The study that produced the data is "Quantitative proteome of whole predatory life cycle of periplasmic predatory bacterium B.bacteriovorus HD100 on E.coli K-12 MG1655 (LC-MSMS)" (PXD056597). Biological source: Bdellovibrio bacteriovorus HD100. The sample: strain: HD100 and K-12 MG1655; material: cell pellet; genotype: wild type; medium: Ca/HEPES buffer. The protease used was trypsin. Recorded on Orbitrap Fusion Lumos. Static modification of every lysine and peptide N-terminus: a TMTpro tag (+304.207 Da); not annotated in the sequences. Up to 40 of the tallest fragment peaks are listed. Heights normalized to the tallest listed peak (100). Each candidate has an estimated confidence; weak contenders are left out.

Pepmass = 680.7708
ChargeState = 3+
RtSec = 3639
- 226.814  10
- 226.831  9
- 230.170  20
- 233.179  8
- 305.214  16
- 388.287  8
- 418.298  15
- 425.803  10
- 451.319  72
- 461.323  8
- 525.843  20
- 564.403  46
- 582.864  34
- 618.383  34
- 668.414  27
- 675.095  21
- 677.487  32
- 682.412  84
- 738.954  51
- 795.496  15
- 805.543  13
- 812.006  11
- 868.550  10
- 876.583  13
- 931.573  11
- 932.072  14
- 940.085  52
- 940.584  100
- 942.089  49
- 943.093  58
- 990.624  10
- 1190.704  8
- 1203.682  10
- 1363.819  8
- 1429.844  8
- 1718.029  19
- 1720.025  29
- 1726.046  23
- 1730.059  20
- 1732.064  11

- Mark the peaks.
  y1 +K (451.319); y2 +I (564.403); y3 +L (677.487); y4 +Q (805.543); y5 +A (876.583); y6 +N (990.624); y8 +AE (1190.704); y9++ +K (812.006); b1 +L (418.298); b2++ +K (425.803); b3++ +A (461.323); b4++ +E (525.843); b5++ +N (582.864); b6++ +A (618.383); b7 +Q (1363.819); b7++ (682.412); b8++ +L (738.954); b9++ +I (795.496); parent-NH3+++ (675.095); tag ion (305.214)

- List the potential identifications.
  LKAENAQLIK - 99%